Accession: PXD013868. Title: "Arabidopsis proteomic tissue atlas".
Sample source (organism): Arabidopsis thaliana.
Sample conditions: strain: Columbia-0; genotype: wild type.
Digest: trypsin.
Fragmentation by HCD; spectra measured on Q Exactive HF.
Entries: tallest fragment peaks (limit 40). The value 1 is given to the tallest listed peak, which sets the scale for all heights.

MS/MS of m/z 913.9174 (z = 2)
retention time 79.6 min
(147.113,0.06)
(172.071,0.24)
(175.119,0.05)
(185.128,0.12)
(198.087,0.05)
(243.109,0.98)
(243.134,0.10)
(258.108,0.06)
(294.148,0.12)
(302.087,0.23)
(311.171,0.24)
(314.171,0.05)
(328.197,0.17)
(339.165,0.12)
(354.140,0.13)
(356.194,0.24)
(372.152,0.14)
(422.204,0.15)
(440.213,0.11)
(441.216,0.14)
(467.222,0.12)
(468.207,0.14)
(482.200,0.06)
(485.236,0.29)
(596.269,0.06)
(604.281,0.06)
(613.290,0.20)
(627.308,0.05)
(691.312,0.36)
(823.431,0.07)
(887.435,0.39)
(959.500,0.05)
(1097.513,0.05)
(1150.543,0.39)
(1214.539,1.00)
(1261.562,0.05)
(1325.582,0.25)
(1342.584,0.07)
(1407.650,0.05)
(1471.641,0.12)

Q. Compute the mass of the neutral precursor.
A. Applying (m/z − 1.00728) × 2 yields 1825.820 Da.

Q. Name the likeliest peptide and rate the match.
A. GNALEQPDDPVSYFM[Oxidation]K
Estimated probability: 0.99
Not ruled out: none

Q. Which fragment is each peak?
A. 147.113: y1, 172.071: b2, 185.128: internal AL, 243.109: b3, 243.134: internal LE, 258.108: internal EQ, 294.148: y2, 314.171: internal ALE, 328.197: a4, 339.165: b4-NH3, 356.194: b4, 441.216: y3, 467.222: b5-H2O, 468.207: b5-NH3, 485.236: b5, 596.269: b6-NH3, 604.281: y4, 613.290: b6, 691.312: y5, 823.431: y7-CH4SO, 887.435: y7, 1150.543: y10-CH4SO, 1214.539: y10, 1325.582: y11-NH3, 1342.584: y11, 1407.650: y12-CH4SO, 1471.641: y12

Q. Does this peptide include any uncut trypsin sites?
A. There are none.

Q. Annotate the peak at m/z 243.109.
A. That's b3 at m/z 243.109, in other words the first 3 residues (GNA), charge 1+.